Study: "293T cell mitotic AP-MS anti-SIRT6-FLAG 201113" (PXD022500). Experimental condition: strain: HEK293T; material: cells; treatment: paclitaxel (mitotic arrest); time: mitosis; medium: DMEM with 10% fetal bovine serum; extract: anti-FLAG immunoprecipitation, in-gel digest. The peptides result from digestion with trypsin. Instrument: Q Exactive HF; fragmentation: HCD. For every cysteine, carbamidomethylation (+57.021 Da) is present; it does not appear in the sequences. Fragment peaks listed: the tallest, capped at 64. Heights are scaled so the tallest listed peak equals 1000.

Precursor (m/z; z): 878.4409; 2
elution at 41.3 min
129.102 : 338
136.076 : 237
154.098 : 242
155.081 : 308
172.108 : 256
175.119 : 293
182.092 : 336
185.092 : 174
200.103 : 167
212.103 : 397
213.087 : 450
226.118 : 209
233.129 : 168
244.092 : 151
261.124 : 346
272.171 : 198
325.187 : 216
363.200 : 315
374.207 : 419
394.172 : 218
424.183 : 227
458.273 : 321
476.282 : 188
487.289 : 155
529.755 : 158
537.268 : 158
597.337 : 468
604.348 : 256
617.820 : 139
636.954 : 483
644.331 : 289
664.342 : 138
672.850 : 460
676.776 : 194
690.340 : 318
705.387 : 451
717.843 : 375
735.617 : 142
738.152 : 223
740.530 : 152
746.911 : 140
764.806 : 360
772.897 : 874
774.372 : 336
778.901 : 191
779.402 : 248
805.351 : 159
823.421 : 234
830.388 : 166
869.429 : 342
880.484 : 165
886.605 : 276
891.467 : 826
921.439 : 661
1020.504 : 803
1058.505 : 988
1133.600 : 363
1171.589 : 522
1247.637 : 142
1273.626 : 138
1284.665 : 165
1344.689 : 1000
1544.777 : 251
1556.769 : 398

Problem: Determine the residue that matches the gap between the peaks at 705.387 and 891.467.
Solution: They sit 186.080 apart, and that matches tryptophan (W) (residue mass 186.079).

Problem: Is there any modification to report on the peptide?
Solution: The answer is no.

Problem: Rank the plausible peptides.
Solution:
* QAPDPNLEWTQISTR [99%]

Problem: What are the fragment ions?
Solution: 172.108 [a2]; 175.119 [y1]; 182.092 [b2-H2O]; 200.103 [b2]; 325.187 [internal PNL]; 363.200 [y3]; 394.172 [b4-H2O]; 424.183 [internal PDPN]; 458.273 [y4-H2O]; 476.282 [y4]; 537.268 [internal PDPNL]; 604.348 [y5]; 664.342 [y11-NH3++]; 672.850 [y11++]; 705.387 [y6]; 869.429 [precursor-H2O++]; 891.467 [y7]; 1020.504 [y8]; 1133.600 [y9]; 1247.637 [y10]; 1344.689 [y11]; 1556.769 [y13]

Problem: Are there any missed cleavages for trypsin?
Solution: Missed cleavages: none.

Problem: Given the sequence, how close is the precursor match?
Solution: Computed m/z 878.4367, giving +4.8 ppm error.